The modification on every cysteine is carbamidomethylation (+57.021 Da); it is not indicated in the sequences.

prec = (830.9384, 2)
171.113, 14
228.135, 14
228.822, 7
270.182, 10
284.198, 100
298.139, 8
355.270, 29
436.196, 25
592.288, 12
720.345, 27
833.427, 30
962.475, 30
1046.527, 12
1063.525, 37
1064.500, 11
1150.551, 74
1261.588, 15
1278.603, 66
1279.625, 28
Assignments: 436.196: y3 | 592.288: y5 | 720.345: y6 | 833.427: y7 | 962.475: y8 | 1063.525: y9 | 1150.551: y10 | 1278.603: y11 | 171.113: b2 | 284.198: b3 | 1261.588: y11-NH3 | 228.135: internal VQ | 270.182: internal GLV
Peptide: LGLVQSTEIQGVCTR
Match probability: 99%
Modified residues: only the fixed ones; Calculated mass: 1659.8614 Da; Matched intensity: 83%; Bonds covered: 10 of 14; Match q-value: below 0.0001

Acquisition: The biological material was derived from Caenorhabditis elegans. Young adult worms sonicated in PTS buffer; biotinylated proteins enriched on streptavidin agarose; reduced, alkylated, trypsin digested, detergent removed, C18 desalted. Experimental condition: material: whole animals, neuronal proteins labelled by TurboID; genotype: pan-neuronal pkc-1(A160E) gain of function; pan-neuronal TurboID; time: young adult; extract: streptavidin-enriched proteins, total peptides. The sample was digested using trypsin. Fragmentation: HCD; instrument: Q Exactive HF.